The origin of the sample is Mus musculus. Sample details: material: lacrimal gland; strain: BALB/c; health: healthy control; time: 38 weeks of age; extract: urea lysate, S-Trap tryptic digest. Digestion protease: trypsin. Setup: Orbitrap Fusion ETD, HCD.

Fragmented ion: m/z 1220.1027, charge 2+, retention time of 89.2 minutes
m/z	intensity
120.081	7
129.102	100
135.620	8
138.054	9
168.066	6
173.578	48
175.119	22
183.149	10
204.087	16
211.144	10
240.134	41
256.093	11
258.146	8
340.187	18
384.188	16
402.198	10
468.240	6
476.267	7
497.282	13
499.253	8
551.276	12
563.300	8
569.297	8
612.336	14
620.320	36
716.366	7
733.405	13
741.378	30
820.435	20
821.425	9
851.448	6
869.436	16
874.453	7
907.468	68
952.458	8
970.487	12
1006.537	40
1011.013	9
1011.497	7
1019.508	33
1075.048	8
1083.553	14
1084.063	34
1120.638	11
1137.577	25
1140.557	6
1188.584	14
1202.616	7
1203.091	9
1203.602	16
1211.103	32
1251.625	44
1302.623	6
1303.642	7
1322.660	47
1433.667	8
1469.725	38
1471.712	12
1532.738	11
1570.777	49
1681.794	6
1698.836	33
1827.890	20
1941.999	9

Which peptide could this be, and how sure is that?
GSEKPLEQTFANMVSSLGSGMIR
Chance of being right: 0.99

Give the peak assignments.
y(1) 175.119
y(4) 476.267
y(5) 563.300
y(6) 620.320
y(7) 733.405
y(8) 820.435
y(9) 907.468
y(10) 1006.537
y(11) 1137.577
y(11)++ 569.297
y(12) 1251.625
y(13) 1322.660
y(14) 1469.725
y(15) 1570.777
y(16) 1698.836
y(17) 1827.890
y(19)++ 1019.508
y(20)++ 1083.553
b(4) 402.198
b(5) 499.253
b(6) 612.336
b(7) 741.378
b(8) 869.436
b(9) 970.487
b(11) 1188.584
b(12) 1302.623
b(13) 1433.667
b(14) 1532.738
y(16)-NH3 1681.794
y(20)-NH3++ 1075.048
b(3)-H2O 256.093
b(4)-H2O 384.188
precursor-H2O++ 1211.103
int. PL-CO 183.149
int. PL 211.144
int. EK-H2O 240.134
int. EK 258.146
int. PLE 340.187
int. PLEQTF 716.366
immonium F 120.081
y(20)++ isotope 1084.063

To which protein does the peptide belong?
Phosphatidylinositol-3-phosphatase SAC1 (Sacm1l, Q9EP69), residues 312 to 334.

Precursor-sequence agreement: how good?
The mass error is -1.0 ppm, as the calculated m/z is 1220.1040.